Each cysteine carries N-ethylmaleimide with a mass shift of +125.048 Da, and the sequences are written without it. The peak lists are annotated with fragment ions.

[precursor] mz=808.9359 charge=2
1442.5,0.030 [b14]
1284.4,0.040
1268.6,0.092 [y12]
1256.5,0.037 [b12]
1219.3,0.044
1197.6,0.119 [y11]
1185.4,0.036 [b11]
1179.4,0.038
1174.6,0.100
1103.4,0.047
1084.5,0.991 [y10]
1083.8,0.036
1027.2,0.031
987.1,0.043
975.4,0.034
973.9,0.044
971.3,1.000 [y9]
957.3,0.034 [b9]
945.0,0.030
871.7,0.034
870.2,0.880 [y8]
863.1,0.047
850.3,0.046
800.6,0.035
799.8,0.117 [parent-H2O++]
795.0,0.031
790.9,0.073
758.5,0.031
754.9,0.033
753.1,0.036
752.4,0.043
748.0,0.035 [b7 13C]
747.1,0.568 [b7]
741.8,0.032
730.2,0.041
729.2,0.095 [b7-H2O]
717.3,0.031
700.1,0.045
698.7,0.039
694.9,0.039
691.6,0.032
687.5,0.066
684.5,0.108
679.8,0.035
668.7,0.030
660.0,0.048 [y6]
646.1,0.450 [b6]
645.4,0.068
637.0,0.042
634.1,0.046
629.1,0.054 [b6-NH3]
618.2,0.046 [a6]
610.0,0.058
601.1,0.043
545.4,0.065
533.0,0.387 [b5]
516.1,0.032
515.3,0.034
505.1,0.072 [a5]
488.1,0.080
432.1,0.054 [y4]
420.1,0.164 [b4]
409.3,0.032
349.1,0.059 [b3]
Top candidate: GYQAIITPIDIAGER
Estimated probability: 0.99
Modified residues: none
Chemical formula: C72H117N19O23
Monoisotopic mass: 1615.8570 Da
Precursor error: +0.2 ppm
Backbone bonds with an ion: 9 of 14
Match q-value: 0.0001

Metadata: Protease used: trypsin. Fragment spectra were generated by CID and measured on Orbitrap Fusion Lumos. Fragments were measured at unit resolution, so match them within 0.5 m/z.